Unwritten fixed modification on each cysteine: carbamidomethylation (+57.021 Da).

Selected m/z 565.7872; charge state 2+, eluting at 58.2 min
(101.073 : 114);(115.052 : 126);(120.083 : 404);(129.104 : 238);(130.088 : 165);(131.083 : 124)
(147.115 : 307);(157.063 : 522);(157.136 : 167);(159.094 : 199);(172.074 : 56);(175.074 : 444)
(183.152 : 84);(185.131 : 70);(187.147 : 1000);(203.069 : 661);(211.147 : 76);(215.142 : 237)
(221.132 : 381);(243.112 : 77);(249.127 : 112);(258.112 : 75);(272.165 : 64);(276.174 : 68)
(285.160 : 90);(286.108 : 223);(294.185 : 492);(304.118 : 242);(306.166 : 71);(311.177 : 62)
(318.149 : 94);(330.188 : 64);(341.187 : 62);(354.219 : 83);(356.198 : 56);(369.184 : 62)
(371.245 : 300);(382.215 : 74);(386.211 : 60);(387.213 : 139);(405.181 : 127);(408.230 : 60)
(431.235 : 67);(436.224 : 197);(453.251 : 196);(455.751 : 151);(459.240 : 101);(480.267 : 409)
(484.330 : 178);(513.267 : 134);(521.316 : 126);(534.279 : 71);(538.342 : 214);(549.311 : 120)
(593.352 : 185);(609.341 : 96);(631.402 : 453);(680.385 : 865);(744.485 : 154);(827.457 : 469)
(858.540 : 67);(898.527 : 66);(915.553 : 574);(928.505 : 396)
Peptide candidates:
  SDTFSLWFK (confidence 99%)
Modified residues: none; Calculated mass: 1129.5444 Da; Precursor error: +13.6 ppm; Explained intensity: 49%; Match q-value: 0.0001; From protein: Undecaprenyl-diphosphatase (uppP, A0AAW8RAN6); Protein positions: 80-88
Fragment matches: 120.083 immonium F, 129.104 y1-H2O, 130.088 y1-NH3, 147.115 y1, 159.094 immonium W, 175.074 a2, 203.069 b2, 221.132 int. TF-CO, 249.127 int. TF, 276.174 y2-H2O, 286.108 b3-H2O, 294.185 y2, 304.118 b3, 455.751 y7-H2O++, 480.267 y3, 513.267 y8-H2O++, 534.279 int. FSLW, 593.352 y4, 680.385 y5, 827.457 y6, 928.505 y7

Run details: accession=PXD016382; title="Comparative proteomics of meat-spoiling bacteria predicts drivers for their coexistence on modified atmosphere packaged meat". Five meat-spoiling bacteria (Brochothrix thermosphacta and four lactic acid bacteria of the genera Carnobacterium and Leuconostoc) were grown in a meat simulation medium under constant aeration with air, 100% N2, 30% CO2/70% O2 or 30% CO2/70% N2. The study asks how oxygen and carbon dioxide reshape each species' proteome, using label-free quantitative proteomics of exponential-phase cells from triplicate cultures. Recorded for this sample: material: bacterial cells; medium: meat simulation medium; time: exponential growth phase. enzyme=trypsin. For these measurements the instrument was Q Exactive HF-X and fragmentation was done by HCD.